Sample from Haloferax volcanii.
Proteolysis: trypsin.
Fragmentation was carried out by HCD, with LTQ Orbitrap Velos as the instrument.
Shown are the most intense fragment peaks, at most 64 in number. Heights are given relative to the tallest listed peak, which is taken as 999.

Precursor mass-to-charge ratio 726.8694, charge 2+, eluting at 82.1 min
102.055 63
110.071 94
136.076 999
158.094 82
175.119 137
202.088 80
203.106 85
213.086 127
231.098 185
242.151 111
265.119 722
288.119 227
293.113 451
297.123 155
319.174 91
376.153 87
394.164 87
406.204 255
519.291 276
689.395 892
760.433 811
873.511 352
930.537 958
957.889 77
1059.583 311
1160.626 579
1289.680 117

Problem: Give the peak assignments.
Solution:
- 175.119: y1 +R
- 319.174: y3 +SG
- 406.204: y4 +S
- 519.291: y5 +I
- 689.395: y7 +GI
- 760.433: y8 +A
- 873.511: y9 +L
- 930.537: y10 +G
- 1059.583: y11 +E
- 1160.626: y12 +T
- 1289.680: y13 +E
- 293.113: b2 +YE
- 394.164: b3 +T
- 158.094: y1-NH3
- 376.153: b3-H2O
- 265.119: a2
- 213.086: internal-ET-H2O
- 231.098: internal-ET
- 242.151: internal-GLA
- 288.119: internal-TEG
- 102.055: imm. E
- 136.076: imm. Y

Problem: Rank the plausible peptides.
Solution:
- YETEGLAGIISSGR (prob. 0.99)

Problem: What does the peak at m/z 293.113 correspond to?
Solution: Ion: b2. m/z: 293.113. Corresponds to the first 2 residues (YE), charge 1+.

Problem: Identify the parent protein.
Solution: Thermosome subunit 3 (cct3, Q9HHA2), residues 468 to 481.